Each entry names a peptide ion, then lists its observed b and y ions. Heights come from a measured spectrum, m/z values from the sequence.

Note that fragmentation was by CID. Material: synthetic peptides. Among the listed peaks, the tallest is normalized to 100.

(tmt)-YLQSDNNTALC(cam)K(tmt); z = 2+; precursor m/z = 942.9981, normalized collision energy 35
<p m="836.435" h="100"/> <b5>
<p m="1049.561" h="82"/> <y7>
<p m="1251.620" h="43"/> <y9>
<p m="634.376" h="34"/> <b3>
<p m="1492.763" h="32"/> <y11>
<p m="393.234" h="30"/> <b1>
<p m="536.306" h="30"/> <y2>
<p m="1349.690" h="28"/> <b10>
<p m="1379.679" h="26"/> <y10>
<p m="506.318" h="25"/> <b2>
<p m="649.390" h="24"/> <y3>
<p m="720.428" h="24"/> <y4>
<p m="1236.606" h="24"/> <b9>
<p m="376.276" h="23"/> <y1>
<p m="821.475" h="18"/> <y5>
<p m="1165.569" h="18"/> <b8>
<p m="1509.720" h="17"/> <b11>
<p m="721.408" h="16"/> <b4>
<p m="1164.588" h="15"/> <y8>
<p m="1064.521" h="11"/> <b7>
<p m="935.518" h="8"/> <y6>
<p m="950.478" h="5"/> <b6>
<p m="690.343" h="2"/> <y10++>
<p m="626.314" h="1"/> <y9++>

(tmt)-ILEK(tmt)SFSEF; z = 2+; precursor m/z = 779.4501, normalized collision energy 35
<p m="696.911" h="100"/> <b8++>
<p m="632.389" h="30"/> <b7++>
<p m="588.873" h="28"/> <b6++>
<p m="1215.646" h="28"/> <y8>
<p m="515.339" h="17"/> <b5++>
<p m="973.519" h="17"/> <y6>
<p m="343.254" h="15"/> <b1>
<p m="585.381" h="14"/> <b3>
<p m="471.823" h="13"/> <b4++>
<p m="1102.562" h="11"/> <y7>
<p m="456.338" h="8"/> <b2>
<p m="942.639" h="3"/> <b4>
<p m="1029.671" h="2"/> <b5>
<p m="529.229" h="1"/> <y4>

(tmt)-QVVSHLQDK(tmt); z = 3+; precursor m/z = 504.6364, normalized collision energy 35
<p m="619.361" h="100"/> <y3>
<p m="390.732" h="95"/> <b5++>
<p m="376.276" h="70"/> <y1>
<p m="491.303" h="59"/> <y2>
<p m="447.274" h="51"/> <b6++>
<p m="643.398" h="39"/> <b4>
<p m="568.817" h="30"/> <b8++>
<p m="732.445" h="28"/> <y4>
<p m="780.457" h="26"/> <b5>
<p m="435.256" h="20"/> <y5++>
<p m="556.366" h="19"/> <b3>
<p m="366.726" h="12"/> <y4++>
<p m="478.772" h="9"/> <y6++>
<p m="511.303" h="9"/> <b7++>
<p m="577.840" h="9"/> <y8++>
<p m="358.229" h="8"/> <b1>
<p m="457.297" h="8"/> <b2>
<p m="310.184" h="4"/> <y3++>
<p m="528.306" h="3"/> <y7++>
<p m="893.541" h="3"/> <b6>

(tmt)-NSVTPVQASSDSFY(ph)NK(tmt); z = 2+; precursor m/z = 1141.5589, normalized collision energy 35
<p m="967.449" h="100"/> <y5>
<p m="1315.669" h="77"/> <b11>
<p m="631.361" h="62"/> <b4>
<p m="1651.757" h="52"/> <y12>
<p m="955.541" h="31"/> <b7>
<p m="530.314" h="28"/> <b3>
<p m="1256.540" h="27"/> <y8>
<p m="1026.578" h="26"/> <b8>
<p m="827.482" h="22"/> <b6>
<p m="1327.577" h="21"/> <y9>
<p m="1752.804" h="17"/> <y13>
<p m="431.245" h="16"/> <b2>
<p m="1113.610" h="14"/> <b9>
<p m="1082.476" h="12"/> <y6>
<p m="1169.508" h="12"/> <y7>
<p m="1554.704" h="11"/> <y11>
<p m="376.276" h="9"/> <y1>
<p m="733.348" h="7"/> <y3>
<p m="880.417" h="7"/> <y4>
<p m="344.213" h="6"/> <b1>
<p m="969.956" h="6"/> <y15++>
<p m="1200.642" h="6"/> <b10>
<p m="490.319" h="5"/> <y2>
<p m="1549.770" h="5"/> <b13>
<p m="1906.842" h="5"/> <b15>
<p m="826.382" h="4"/> <y12++>
<p m="1402.701" h="4"/> <b12>
<p m="1938.905" h="4"/> <y15>
<p m="1851.873" h="3"/> <y14>
<p m="728.414" h="2"/> <b5>
<p m="1792.799" h="2"/> <b14>

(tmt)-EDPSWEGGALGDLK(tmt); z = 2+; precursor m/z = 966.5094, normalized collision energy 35
<p m="474.240" h="100"/> <b2>
<p m="1458.779" h="96"/> <y12>
<p m="489.360" h="61"/> <y2>
<p m="1443.659" h="45"/> <b12>
<p m="661.408" h="15"/> <y4>
<p m="973.446" h="13"/> <b6>
<p m="1088.615" h="13"/> <y9>
<p m="376.276" h="11"/> <y1>
<p m="774.492" h="11"/> <y5>
<p m="359.213" h="10"/> <b1>
<p m="844.404" h="9"/> <b5>
<p m="1158.526" h="9"/> <b9>
<p m="1271.611" h="9"/> <b10>
<p m="845.529" h="8"/> <y6>
<p m="902.551" h="7"/> <y7>
<p m="1274.694" h="7"/> <y10>
<p m="1556.743" h="6"/> <b13>
<p m="1573.806" h="6"/> <y13>
<p m="658.325" h="5"/> <b4>
<p m="1087.489" h="5"/> <b8>
<p m="604.387" h="4"/> <y3>
<p m="1030.468" h="4"/> <b7>
<p m="1328.632" h="3"/> <b11>
<p m="1361.726" h="3"/> <y11>
<p m="959.572" h="2"/> <y8>

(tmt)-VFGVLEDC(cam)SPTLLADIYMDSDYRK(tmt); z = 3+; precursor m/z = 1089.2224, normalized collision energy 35
<p m="1059.043" h="100"/> <y16++>
<p m="1139.058" h="88"/> <y17++>
<p m="989.551" h="82"/> <b7>
<p m="1317.635" h="79"/> <y20++>
<p m="1015.527" h="68"/> <y15++>
<p m="710.361" h="65"/> <y9++>
<p m="348.224" h="62"/> <y3++>
<p m="897.499" h="56"/> <y5>
<p m="533.328" h="50"/> <b3>
<p m="632.397" h="50"/> <b4>
<p m="1196.572" h="50"/> <y18++>
<p m="1261.093" h="50"/> <y19++>
<p m="376.276" h="47"/> <y1>
<p m="695.440" h="47"/> <y3>
<p m="745.481" h="47"/> <b5>
<p m="1395.680" h="47"/> <y22++>
<p m="1236.613" h="41"/> <b9>
<p m="1306.630" h="41"/> <y8>
<p m="874.524" h="35"/> <b6>
<p m="1419.714" h="35"/> <y9>
<p m="1547.798" h="35"/> <b12>
<p m="449.253" h="32"/> <y5++>
<p m="1149.581" h="32"/> <b8>
<p m="1445.696" h="32"/> <b23++>
<p m="1534.741" h="29"/> <y10>
<p m="1605.778" h="29"/> <y11>
<p m="810.467" h="26"/> <y4>
<p m="967.001" h="26"/> <y14++>
<p m="1143.567" h="26"/> <y7>
<p m="803.393" h="24"/> <y11++>
<p m="916.477" h="24"/> <y13++>
<p m="1012.526" h="24"/> <y6>
<p m="767.874" h="21"/> <y10++>
<p m="859.935" h="21"/> <y12++>
<p m="1469.214" h="21"/> <y23++>
<p m="1434.714" h="18"/> <b11>
<p m="329.239" h="15"/> <b1>
<p m="476.307" h="15"/> <b2>
<p m="653.819" h="12"/> <y8++>
<p m="1333.666" h="12"/> <b10>
<p m="1718.862" h="12"/> <y12>
<p m="532.377" h="9"/> <y2>
<p m="1660.882" h="9"/> <b13>
<p m="1731.919" h="9"/> <b14>
<p m="1846.946" h="9"/> <b15>
<p m="506.767" h="6"/> <y6++>
<p m="572.287" h="6"/> <y7++>
<p m="1831.946" h="6"/> <y13>
<p m="1960.030" h="6"/> <b16>
<p m="405.737" h="3"/> <y4++>

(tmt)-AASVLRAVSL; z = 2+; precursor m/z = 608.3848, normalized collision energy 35
<p m="414.269" h="100"/> <b6++>
<p m="499.321" h="99"/> <b8++>
<p m="542.837" h="92"/> <b9++>
<p m="915.562" h="86"/> <y9>
<p m="558.345" h="85"/> <b4>
<p m="301.207" h="61"/> <b1>
<p m="671.429" h="44"/> <b5>
<p m="844.525" h="44"/> <y8>
<p m="459.276" h="40"/> <b3>
<p m="658.425" h="34"/> <y6>
<p m="449.787" h="32"/> <b7++>
<p m="757.493" h="26"/> <y7>
<p m="273.174" h="23"/> <y5++>
<p m="372.244" h="20"/> <b2>
<p m="545.341" h="16"/> <y5>
<p m="219.134" h="14"/> <y2>
<p m="997.636" h="8"/> <b8>
<p m="458.285" h="6"/> <y9++>
<p m="422.766" h="5"/> <y8++>
<p m="329.716" h="4"/> <y6++>
<p m="827.530" h="4"/> <b6>
<p m="898.567" h="4"/> <b7>
<p m="389.239" h="2"/> <y4>
<p m="1084.668" h="2"/> <b9>
<p m="318.202" h="1"/> <y3>

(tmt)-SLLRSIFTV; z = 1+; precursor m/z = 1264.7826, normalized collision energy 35
<p m="1147.704" h="100"/> <b8>
<p m="699.471" h="75"/> <b4>
<p m="543.370" h="58"/> <b3>
<p m="1046.656" h="40"/> <b7>
<p m="430.286" h="35"/> <b2>
<p m="786.503" h="26"/> <b5>
<p m="948.588" h="23"/> <y8>
<p m="899.588" h="18"/> <b6>
<p m="835.504" h="13"/> <y7>
<p m="722.420" h="12"/> <y6>

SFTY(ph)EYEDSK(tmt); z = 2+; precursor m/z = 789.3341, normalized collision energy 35
<p m="672.284" h="100"/> <y8++>
<p m="463.308" h="87"/> <y2>
<p m="708.228" h="83"/> <b5>
<p m="578.335" h="81"/> <y3>
<p m="707.377" h="79"/> <y4>
<p m="870.441" h="74"/> <y5>
<p m="871.291" h="69"/> <b6>
<p m="376.276" h="55"/> <y1>
<p m="1000.334" h="53"/> <b7>
<p m="1115.360" h="44"/> <b8>
<p m="999.483" h="39"/> <y6>
<p m="579.185" h="36"/> <b4>
<p m="1202.393" h="33"/> <b9>
<p m="745.818" h="22"/> <y9++>
<p m="1242.513" h="17"/> <y7>
<p m="1343.561" h="7"/> <y8>
<p m="621.760" h="5"/> <y7++>
<p m="336.155" h="4"/> <b3>
<p m="500.245" h="2"/> <y6++>
<p m="435.724" h="1"/> <y5++>

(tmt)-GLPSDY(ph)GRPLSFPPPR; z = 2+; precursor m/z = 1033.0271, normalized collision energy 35
<p m="699.387" h="100"/> <b5>
<p m="1366.667" h="67"/> <y11>
<p m="466.277" h="41"/> <y4>
<p m="999.439" h="35"/> <b7>
<p m="833.393" h="28"/> <y14++>
<p m="400.276" h="27"/> <b2>
<p m="1599.777" h="26"/> <b12>
<p m="700.378" h="24"/> <y6>
<p m="945.971" h="24"/> <b15++>
<p m="910.515" h="23"/> <y8>
<p m="1155.540" h="18"/> <b8>
<p m="613.346" h="17"/> <y5>
<p m="784.867" h="16"/> <y13++>
<p m="1665.778" h="16"/> <y14>
<p m="889.935" h="15"/> <y15++>
<p m="813.462" h="14"/> <y7>
<p m="683.342" h="12"/> <b10++>
<p m="897.445" h="10"/> <b14++>
<p m="1568.726" h="10"/> <y13>
<p m="584.361" h="8"/> <b4>
<p m="1365.677" h="8"/> <b10>
<p m="800.392" h="7"/> <b12++>
<p m="942.417" h="7"/> <b6>
<p m="1123.637" h="6"/> <y10>
<p m="1890.935" h="6"/> <b15>
<p m="562.322" h="5"/> <y10++>
<p m="1452.709" h="5"/> <b11>
<p m="1252.593" h="4"/> <b9>
<p m="1481.694" h="4"/> <y12>
<p m="369.224" h="3"/> <y3>
<p m="726.858" h="3"/> <b11++>
<p m="1696.830" h="3"/> <b13>
<p m="1793.882" h="3"/> <b14>
<p m="533.811" h="2"/> <y9++>
<p m="741.350" h="2"/> <y12++>
<p m="848.919" h="2"/> <b13++>
<p m="1066.616" h="2"/> <y9>
<p m="455.761" h="1"/> <y8++>
<p m="578.273" h="1"/> <b8++>
<p m="1778.863" h="1"/> <y15>